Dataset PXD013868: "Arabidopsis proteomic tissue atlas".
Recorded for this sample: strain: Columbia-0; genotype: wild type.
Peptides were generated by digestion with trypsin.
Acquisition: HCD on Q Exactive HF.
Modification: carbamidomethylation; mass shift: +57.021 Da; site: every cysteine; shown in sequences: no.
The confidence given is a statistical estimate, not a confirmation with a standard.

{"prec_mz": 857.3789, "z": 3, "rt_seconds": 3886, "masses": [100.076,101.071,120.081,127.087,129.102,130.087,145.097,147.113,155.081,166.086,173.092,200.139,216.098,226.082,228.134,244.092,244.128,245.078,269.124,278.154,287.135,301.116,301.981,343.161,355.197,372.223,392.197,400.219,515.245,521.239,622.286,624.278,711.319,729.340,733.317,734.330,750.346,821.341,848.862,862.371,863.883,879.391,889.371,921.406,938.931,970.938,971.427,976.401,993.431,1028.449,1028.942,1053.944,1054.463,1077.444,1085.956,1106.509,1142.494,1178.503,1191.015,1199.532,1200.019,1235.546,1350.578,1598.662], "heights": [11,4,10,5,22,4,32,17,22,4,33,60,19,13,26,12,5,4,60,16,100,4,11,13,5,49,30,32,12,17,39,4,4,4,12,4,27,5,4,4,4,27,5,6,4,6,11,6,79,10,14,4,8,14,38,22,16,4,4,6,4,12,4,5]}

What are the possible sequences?
1) ATNIDDVDKTM(ox)DEINEQTENMK (0.99)

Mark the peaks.
287.135 b3; 993.431 y8; 200.139 int. NI-28; 269.124 b3-18; 372.223 a4; 622.286 y5; 1085.956 y18^2; 173.092 b2; 400.219 b4; 145.097 a2; 392.197 y3; 750.346 y6; 879.391 y7; 228.134 int. NI; 155.081 b2-18; 129.102 y1-18; 1106.509 y9; 216.098 int. TN; 147.113 y1; 521.239 y4; 1142.494 y19^2; 278.154 y2; 1028.942 y17^2 iso1; 1077.444 y18-17^2; 343.161 int. NID; 226.082 int. NE-18; 515.245 b5; 1235.546 y10; 733.317 y6-17; 244.092 int. NE; 1028.449 y17^2; 976.401 y8-17; 921.406 y15^2; 1199.532 y20^2; 970.938 y16^2; 244.128 int. DK; 1598.662 y13; 1191.015 y20-17^2; 130.087 y1-17; 101.071 imm(Q); 711.319 b7-18; 938.931 y16-64^2; 729.340 b7; 862.371 y7-17; 1350.578 y11; 245.078 int. DE; 863.883 y14^2

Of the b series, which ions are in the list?
b2, b3, b4, b5 and b7.

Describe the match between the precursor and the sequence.
Error -0.4 ppm vs. calculated m/z 857.3793.

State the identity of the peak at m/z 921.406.
m/z 921.406 corresponds to y15^2, i.e. the last 15 residues (DKTMDEINEQTENMK), charge 2+.

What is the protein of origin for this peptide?
Vacuolar protein sorting-associated protein 32 homolog 1 (VPS32.1, O82197), residues 117 to 138; the same sequence is also encoded elsewhere (other genes: 6).